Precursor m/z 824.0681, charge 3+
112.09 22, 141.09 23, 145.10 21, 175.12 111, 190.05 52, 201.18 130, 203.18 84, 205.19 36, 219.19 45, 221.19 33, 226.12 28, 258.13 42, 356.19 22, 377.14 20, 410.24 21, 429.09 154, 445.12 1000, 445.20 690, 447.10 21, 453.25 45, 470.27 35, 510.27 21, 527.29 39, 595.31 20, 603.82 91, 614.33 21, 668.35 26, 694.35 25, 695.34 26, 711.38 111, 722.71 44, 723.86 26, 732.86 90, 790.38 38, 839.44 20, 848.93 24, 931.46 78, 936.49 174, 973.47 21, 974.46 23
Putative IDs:
* [Acetyl]-M[Oxidation]DPGK[iTRAQ8plex]DEENRPQPSGPPTR - 99%
PTMs: acetylation on the N-terminus, oxidation on M1 and an iTRAQ 8-plex tag on K5
Chemical formula: C95[13C]7H164N31[15N]O37S
Mass error: -1.5 ppm
Share of listed intensity explained: 29%
Backbone bonds with an ion: 13 of 18
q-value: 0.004
Labelled peaks: {"Imm-R-NH3": 112.09, "y1": 175.12, "b1": 190.05, "y7++": 356.19, "y4-NH3": 453.25, "y4": 470.27, "y5-NH3": 510.27, "y5": 527.29, "y11-NH3++": 595.31, "y11++": 603.82, "y6": 614.33, "y12++": 668.35, "y7-NH3": 694.35, "y7": 711.38, "y17+++": 722.71, "y13-H2O++": 723.86, "y13++": 732.86, "y14++": 790.38, "y8": 839.44, "y9": 936.49}

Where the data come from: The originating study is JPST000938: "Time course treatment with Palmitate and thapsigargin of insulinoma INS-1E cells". The sample was taken from Rattus rattus. Rat INS-1E insulinoma cells were treated with palmitate or thapsigargin over a time course (0, 4, 16, 24 h) in biological duplicate, each set labelled with iTRAQ 8-plex. The study maps the beta-cell proteome response to lipotoxicity and ER stress. Sample conditions: material: INS-1E insulinoma cells; strain: INS-1E. The enzyme used for digestion was trypsin. Measured on LTQ Orbitrap Velos (HCD).